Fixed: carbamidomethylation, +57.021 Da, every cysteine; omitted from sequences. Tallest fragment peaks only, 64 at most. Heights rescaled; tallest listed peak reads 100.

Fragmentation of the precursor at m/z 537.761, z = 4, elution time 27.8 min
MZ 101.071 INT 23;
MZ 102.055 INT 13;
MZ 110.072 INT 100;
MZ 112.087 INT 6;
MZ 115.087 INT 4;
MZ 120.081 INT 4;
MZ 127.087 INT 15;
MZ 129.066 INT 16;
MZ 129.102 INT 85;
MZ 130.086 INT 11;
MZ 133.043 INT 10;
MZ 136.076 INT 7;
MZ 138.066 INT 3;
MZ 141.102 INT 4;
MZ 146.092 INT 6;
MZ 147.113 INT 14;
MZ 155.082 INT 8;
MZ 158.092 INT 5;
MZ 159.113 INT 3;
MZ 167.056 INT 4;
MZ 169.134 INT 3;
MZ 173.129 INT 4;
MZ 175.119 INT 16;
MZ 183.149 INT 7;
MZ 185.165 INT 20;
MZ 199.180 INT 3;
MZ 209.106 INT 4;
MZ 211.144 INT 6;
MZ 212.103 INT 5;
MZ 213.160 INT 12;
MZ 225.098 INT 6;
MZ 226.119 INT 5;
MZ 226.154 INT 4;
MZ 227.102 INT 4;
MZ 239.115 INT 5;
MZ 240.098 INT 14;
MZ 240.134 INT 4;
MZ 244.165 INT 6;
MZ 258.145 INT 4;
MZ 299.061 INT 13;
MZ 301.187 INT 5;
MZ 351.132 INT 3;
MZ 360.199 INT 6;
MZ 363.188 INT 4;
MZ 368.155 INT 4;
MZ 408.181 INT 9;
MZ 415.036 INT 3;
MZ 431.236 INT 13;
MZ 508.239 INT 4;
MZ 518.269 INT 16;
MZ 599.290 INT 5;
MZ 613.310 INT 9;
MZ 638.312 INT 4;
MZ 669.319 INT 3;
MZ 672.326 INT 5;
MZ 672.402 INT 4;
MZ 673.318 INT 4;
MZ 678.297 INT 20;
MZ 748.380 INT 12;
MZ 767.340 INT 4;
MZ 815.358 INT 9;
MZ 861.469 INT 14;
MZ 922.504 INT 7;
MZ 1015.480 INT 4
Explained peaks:
mz,ion
175.12,y1 +R
360.20,y4 +GAG
431.24,y5 +A
518.27,y6 +S
678.30,y7 +C
815.36,y8 +H
408.18,y8 2+
1015.48,y10 +TV
508.24,y10 2+
613.31,y12 2+ +PI
158.09,y1-NH3
673.32,y13-NH3 2+
239.12,b2-H2O
240.10,b2-NH3
368.16,b3-NH3
767.34,b7-H2O
101.07,a1
129.07,int(AG)
183.15,int(PI-CO)
211.14,int(PI)
110.07,Imm-H
112.09,Imm-R-NH3
133.04,Imm-C(cam)
Proposed peptide: QQQQTGNHPITVHCSAGAGR picked at isotope +1, good
Mods: only the fixed ones
Chemical formula: C86H139N33O30S
Monoisotopic mass: 2146.0086 Da
Organism: Homo sapiens
Precursor neutral mass: 2147.015 Da (M+1 peak)
Residues whose order the peaks leave open: Q1-H8, P9-I10, T11-V12, G17-G19

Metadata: Material from Homo sapiens was analysed. The protein sample was treated with trypsin for digestion. Fragmentation: HCD.